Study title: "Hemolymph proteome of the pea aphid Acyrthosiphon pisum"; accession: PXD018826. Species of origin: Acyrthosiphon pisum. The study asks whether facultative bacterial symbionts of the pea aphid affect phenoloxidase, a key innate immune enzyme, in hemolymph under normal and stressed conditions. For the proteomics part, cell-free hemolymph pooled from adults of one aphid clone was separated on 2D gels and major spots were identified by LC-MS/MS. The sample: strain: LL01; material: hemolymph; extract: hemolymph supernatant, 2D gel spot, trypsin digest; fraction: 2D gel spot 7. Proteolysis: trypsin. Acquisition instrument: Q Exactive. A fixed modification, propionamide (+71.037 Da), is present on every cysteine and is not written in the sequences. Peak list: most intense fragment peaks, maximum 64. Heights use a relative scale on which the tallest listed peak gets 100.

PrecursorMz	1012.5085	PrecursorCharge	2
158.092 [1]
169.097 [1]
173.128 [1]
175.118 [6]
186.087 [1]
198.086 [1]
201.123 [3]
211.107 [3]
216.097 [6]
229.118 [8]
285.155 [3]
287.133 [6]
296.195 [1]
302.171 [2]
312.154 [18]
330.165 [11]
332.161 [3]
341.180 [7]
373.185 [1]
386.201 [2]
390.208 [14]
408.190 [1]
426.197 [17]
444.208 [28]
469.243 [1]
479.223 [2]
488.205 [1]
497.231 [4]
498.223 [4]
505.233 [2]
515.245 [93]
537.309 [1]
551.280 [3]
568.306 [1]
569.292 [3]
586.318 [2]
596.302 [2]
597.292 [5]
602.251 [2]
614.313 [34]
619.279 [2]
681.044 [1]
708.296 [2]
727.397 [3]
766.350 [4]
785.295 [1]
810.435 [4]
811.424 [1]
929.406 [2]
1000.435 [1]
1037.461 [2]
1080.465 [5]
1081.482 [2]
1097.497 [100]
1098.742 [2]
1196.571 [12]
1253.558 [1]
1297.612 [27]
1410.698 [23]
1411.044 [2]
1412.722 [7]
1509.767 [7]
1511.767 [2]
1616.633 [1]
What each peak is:
- 158.092: y1-NH3
- 169.097: internal-PA
- 175.118: y1
- 186.087: internal-NA
- 198.086: internal-TN-H2O
- 201.123: a2
- 211.107: b2-H2O
- 216.097: internal-TN
- 229.118: b2
- 285.155: internal-NAV
- 287.133: internal-TNA
- 302.171: a3
- 312.154: b3-H2O
- 330.165: b3
- 332.161: internal-PAY
- 373.185: y3-NH3
- 386.201: internal-VTNA
- 390.208: y3
- 426.197: b4-H2O
- 444.208: b4
- 488.205: y4-NH3
- 497.231: b5-H2O
- 498.223: b5-NH3
- 505.233: y4
- 515.245: b5
- 586.318: a6
- 596.302: b6-H2O
- 597.292: b6-NH3
- 602.251: y5-NH3
- 614.313: b6
- 619.279: y5
- 708.296: internal-PAYFND
- 727.397: b7
- 766.350: y6
- 810.435: b8-H2O
- 811.424: b8-NH3
- 929.406: y7
- 1080.465: y9-NH3
- 1097.497: y9
- 1196.571: y10
- 1297.612: y11
- 1410.698: y12
- 1509.767: y13
Match: [+27.9949]-TVTNAVITVPAYFNDSQR - highly likely
PTMs: formylation on the N-terminus | Elemental formula: C89H138N24O30 | Mass error: +0.7 ppm | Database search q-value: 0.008 | Neutral mass: 2023.002 Da | Residues the ladder does not order: T1-V2, P10-A11, S16-Q17